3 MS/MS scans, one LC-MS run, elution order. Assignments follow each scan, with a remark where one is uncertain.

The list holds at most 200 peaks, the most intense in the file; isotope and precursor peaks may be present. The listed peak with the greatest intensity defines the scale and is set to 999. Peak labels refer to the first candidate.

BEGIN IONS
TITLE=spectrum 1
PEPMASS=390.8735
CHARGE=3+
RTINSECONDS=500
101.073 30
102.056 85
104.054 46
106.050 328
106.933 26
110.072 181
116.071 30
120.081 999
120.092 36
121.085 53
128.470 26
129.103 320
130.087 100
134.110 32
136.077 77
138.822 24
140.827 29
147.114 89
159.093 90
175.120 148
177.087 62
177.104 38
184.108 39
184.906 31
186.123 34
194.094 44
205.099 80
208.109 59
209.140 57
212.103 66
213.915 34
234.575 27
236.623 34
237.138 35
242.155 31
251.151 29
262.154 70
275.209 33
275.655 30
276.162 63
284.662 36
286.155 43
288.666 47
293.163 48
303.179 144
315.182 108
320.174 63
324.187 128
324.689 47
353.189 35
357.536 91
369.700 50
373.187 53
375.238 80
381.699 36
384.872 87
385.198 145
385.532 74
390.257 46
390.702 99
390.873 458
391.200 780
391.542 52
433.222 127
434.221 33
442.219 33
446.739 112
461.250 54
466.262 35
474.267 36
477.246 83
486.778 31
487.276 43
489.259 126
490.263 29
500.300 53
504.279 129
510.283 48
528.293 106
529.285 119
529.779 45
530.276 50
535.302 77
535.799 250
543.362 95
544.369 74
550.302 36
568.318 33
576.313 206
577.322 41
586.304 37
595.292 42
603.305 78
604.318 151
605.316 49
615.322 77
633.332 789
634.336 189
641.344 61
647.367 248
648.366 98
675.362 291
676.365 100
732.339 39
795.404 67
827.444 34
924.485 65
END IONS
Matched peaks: no assignments
Peptide call: unassigned

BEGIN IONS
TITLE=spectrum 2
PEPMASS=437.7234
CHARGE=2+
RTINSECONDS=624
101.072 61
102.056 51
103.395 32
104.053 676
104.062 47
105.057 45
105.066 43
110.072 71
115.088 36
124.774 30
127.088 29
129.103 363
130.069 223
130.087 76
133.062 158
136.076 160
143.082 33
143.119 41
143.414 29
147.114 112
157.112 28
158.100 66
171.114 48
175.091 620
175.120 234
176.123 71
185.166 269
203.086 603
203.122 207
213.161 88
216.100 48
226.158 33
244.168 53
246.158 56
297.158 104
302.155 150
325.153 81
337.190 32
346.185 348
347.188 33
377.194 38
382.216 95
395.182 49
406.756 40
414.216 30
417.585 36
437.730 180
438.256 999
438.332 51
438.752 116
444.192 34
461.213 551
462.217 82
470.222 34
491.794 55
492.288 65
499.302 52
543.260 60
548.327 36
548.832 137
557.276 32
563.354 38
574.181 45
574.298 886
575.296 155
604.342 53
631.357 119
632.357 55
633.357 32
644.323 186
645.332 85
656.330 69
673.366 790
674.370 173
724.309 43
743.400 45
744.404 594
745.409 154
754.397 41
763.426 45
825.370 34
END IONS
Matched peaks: no assignments
Peptide call: unassigned

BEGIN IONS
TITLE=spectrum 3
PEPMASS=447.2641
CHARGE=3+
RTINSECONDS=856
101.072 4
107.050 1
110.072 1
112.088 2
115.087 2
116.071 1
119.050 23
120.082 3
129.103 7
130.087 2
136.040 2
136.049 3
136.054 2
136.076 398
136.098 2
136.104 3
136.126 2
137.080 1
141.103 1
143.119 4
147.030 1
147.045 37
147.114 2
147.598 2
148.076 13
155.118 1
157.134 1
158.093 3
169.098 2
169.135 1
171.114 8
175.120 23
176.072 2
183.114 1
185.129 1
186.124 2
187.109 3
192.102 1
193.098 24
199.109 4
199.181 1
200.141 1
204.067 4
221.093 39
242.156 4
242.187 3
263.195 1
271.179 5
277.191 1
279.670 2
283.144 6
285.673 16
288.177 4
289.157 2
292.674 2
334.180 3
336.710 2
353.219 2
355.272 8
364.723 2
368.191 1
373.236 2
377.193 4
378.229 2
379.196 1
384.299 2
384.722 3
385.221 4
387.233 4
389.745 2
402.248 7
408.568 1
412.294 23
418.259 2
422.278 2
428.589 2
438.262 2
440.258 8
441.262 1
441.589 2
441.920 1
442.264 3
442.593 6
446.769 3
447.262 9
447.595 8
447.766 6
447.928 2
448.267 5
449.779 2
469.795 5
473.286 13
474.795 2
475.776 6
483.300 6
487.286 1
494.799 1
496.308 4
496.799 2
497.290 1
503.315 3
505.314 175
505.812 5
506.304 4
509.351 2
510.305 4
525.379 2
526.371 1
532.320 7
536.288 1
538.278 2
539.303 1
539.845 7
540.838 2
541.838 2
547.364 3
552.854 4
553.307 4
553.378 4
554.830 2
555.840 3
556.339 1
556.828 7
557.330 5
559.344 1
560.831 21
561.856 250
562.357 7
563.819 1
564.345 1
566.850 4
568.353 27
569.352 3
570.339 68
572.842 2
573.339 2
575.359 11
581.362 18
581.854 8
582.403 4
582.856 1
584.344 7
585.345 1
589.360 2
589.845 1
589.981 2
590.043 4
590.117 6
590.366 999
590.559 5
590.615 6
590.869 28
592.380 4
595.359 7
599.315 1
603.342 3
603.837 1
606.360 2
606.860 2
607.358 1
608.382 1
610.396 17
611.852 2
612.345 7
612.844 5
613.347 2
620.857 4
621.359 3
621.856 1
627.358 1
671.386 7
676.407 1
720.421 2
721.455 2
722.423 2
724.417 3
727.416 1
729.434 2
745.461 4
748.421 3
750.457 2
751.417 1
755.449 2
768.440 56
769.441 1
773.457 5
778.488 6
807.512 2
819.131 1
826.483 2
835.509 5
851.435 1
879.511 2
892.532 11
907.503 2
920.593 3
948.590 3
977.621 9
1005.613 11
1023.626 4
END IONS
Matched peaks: no assignments
Peptide call: no peptide assigned

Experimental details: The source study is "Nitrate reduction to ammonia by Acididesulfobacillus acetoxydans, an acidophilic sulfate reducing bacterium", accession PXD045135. Sample species: Acididesulfobacillus acetoxydans. Peptides were produced with trypsin as the protease. Data were collected with HCD fragmentation on Orbitrap Exploris 480.